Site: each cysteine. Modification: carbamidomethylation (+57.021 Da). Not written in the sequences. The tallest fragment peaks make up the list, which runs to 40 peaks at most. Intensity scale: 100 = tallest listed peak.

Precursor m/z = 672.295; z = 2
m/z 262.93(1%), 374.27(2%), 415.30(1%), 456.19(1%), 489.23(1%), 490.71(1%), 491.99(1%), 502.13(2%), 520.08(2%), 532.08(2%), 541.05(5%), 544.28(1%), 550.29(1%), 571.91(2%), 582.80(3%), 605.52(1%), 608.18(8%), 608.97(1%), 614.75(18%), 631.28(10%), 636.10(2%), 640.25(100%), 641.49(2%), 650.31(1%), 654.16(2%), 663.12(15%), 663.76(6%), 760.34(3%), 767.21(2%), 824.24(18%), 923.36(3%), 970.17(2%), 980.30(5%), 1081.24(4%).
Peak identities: y7 at 824.24, y8 at 923.36, y9 at 980.30, y10 at 1081.24, y10++ at 541.05, y11++ at 614.75, b2 at 262.93, b5 at 520.08, b9 at 970.17, y10-H2O++ at 532.08, prec-H2O++ at 663.12
Ranking:
#1 DM(ox)TGVGMM(ox)DAKR, probability 0.80
#2 DM(ox)TGVGM(ox)MDAKR, probability 0.20
Organism: Trichococcus patagoniensis | Measured neutral mass: 1342.575 Da

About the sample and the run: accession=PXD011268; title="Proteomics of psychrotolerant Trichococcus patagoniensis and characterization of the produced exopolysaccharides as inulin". Species: Trichococcus patagoniensis. Sample details: strain: DSM 18806T; material: cells; treatment: growth at 0 °C; extract: French press lysate, in-gel tryptic digest; fraction: gel slice c. Proteins were digested with trypsin. Data were collected with CID fragmentation on LTQ Orbitrap. Low-resolution MS/MS; allow 0.5 m/z on fragment masses.